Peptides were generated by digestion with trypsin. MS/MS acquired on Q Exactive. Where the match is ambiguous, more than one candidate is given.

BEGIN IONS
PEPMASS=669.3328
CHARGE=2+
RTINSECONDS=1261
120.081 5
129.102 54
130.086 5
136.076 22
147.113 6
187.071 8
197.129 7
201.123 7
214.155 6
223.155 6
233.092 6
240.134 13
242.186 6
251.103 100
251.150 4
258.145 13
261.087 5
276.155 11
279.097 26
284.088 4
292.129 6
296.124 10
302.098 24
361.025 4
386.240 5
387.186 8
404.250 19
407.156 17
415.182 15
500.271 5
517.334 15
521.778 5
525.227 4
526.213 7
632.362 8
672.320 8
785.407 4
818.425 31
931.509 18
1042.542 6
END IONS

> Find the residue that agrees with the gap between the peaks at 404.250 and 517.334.
A residue mass of 113.084, that of leucine or isoleucine (L/I), matches the observed gap of 113.084.

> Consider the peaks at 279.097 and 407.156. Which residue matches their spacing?
The two peaks differ by 128.059; this matches glutamine (Q), residue mass 128.059.

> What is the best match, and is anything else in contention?
  DYQLGEDIKEK, firm, 99%

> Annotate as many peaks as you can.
{"147.113": "y1 +K", "276.155": "y2 +E", "404.250": "y3 +K", "517.334": "y4 +I", "632.362": "y5 +D", "818.425": "y7 +GE", "931.509": "y8 +L", "279.097": "b2 +DY", "407.156": "b3 +Q", "129.102": "y1-18", "130.086": "y1-17", "258.145": "y2-18", "386.240": "y3-18", "1042.542": "y9-17", "521.778": "y9-17^2", "261.087": "b2-18", "251.103": "a2", "187.071": "GE internal", "242.186": "IK internal", "284.088": "GED-18 internal", "292.129": "YQ internal", "302.098": "GED internal", "415.182": "LGED internal", "136.076": "Imm-Y"}

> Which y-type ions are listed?
y1, y2, y3, y4, y5, y7 and y8.

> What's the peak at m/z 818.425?
m/z 818.425: y7, the last 7 residues (GEDIKEK), charge 1+.